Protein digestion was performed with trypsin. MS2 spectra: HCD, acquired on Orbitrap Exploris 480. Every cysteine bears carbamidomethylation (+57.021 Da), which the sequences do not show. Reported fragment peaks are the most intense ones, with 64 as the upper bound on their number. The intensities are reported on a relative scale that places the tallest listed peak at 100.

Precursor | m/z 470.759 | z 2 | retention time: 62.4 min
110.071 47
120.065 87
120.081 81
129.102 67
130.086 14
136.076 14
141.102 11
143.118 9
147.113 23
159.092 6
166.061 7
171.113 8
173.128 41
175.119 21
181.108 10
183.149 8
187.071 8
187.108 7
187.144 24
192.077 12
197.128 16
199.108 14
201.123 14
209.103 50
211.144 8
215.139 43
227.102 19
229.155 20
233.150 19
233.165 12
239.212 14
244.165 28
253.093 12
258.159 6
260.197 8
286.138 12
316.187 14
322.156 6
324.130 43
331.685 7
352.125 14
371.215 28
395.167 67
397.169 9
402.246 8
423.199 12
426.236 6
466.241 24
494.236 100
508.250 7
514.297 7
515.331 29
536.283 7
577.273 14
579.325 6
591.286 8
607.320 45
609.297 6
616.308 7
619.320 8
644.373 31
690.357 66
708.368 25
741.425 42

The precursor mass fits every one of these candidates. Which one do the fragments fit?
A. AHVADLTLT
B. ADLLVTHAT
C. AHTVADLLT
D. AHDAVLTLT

The peptide is AHDAVLTLT (D). Matches (b and y ions) = 6 for A, 2 for B, 4 for C and 8 for D.

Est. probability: 99%
Ions assigned: 494.236 is b5, 120.065 is y1, 395.167 is b4, 690.357 is b7-H2O, 209.103 is b2, 110.071 is H immonium, 607.320 is b6, 324.130 is b3, 215.139 is y2-H2O, 708.368 is b7, 466.241 is a5, 233.150 is y2, 316.187 is y3-H2O, 423.199 is int HDAV, 253.093 is int HD, 286.138 is int DAV, 181.108 is a2, 143.118 is int AV-CO, 171.113 is int AV, 187.071 is int DA, 579.325 is a6, 426.236 is y8-H2O 2+